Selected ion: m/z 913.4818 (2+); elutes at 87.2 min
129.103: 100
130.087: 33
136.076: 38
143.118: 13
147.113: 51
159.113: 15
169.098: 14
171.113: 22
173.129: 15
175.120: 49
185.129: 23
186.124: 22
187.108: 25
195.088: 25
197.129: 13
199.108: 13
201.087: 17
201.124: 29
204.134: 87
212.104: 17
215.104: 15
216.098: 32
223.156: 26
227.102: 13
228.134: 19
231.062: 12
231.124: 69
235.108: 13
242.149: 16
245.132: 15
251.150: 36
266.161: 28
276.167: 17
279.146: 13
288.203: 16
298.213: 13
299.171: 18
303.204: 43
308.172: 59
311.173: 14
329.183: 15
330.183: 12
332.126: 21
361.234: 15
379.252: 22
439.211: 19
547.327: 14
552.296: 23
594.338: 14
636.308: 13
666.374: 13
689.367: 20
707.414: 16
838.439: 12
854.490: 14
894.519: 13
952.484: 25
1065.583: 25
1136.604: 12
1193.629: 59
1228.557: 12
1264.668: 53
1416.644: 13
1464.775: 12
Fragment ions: [(175.120, "y(1)"), (276.167, "y(2)"), (838.439, "y(7)"), (952.484, "y(8)"), (1065.583, "y(9)"), (1136.604, "y(10)"), (1193.629, "y(11)"), (1264.668, "y(12)"), (689.367, "y(13) 2+"), (1464.775, "y(14)"), (215.104, "b(2)"), (187.108, "a(2)"), (242.149, "internal LAG"), (299.171, "internal ALN"), (311.173, "internal LNT-H2O"), (329.183, "internal LNT")]
Candidate sequences:
- VDFSLAGALNTGFKETR [confident]
Mods: none | Formula: C81H128N22O26 | Calculated mass: 1824.9370 Da | Mass error: +6.6 ppm | Share of listed intensity explained: 25% | Cleavages seen: 11 of 16 | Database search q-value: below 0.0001 | Observed mass: 1824.949 Da
Apparently also in the isolation window: ALLISTGYSLGDAEFNR (2+, m/z 913.97): b(2) 185.129, b(3) 298.213, y(5) 636.308, y(11) 1228.557, y(13) 1416.644

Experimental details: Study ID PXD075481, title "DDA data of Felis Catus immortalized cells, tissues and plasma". Sample from Felis catus. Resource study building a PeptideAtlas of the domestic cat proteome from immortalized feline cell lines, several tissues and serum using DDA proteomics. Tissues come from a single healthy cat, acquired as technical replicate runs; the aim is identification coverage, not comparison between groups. Sample conditions: material: brain tissue; health: healthy. The peptides result from digestion with trypsin. Fragment spectra were generated by HCD and measured on Q Exactive HF.